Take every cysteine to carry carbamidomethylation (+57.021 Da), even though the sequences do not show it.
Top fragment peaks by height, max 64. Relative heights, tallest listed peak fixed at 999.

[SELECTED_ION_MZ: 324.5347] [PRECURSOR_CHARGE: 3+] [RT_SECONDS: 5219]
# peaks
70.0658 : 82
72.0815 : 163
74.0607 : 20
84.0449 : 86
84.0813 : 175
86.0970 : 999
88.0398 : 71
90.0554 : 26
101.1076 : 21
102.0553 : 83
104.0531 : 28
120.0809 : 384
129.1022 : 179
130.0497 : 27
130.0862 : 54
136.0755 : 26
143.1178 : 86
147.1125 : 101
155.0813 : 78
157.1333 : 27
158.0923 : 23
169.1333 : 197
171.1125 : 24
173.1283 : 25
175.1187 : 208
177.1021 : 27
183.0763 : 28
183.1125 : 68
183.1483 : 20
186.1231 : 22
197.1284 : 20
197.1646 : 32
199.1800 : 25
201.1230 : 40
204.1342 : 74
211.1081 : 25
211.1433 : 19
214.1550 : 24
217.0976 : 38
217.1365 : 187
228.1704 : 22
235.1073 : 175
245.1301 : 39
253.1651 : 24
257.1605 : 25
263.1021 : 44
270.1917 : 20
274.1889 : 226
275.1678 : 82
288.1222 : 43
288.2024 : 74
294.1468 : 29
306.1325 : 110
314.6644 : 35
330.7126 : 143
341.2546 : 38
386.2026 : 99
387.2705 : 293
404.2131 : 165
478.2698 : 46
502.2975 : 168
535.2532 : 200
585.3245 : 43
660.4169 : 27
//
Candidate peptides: {"KVLEDLVR": "99%"}
Calculated mass: 970.5811 Da
Mass error: +1.2 ppm
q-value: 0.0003
Residues whose order the peaks leave open: K1-V2
Peak identities: imm(L/I) at 86.10, y3 at 387.27, y2 at 274.19, y1 at 175.12, imm(K-NH3) at 84.08, y4 at 502.30, imm(V) at 72.08, imm(E-H2O) at 84.04, imm(E) at 102.06, imm(D) at 88.04, b5 at 585.32, b3 at 341.25, y2-NH3 at 257.16, y1-NH3 at 158.09, b2 at 228.17, a1 at 101.11, b2-NH3 at 211.14

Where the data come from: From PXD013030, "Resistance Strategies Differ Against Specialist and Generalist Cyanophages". Recorded for this sample: organism: Synechococcus; treatment: cyanophage infection. The protease here was trypsin. Recorded with HCD fragmentation (instrument: Q Exactive).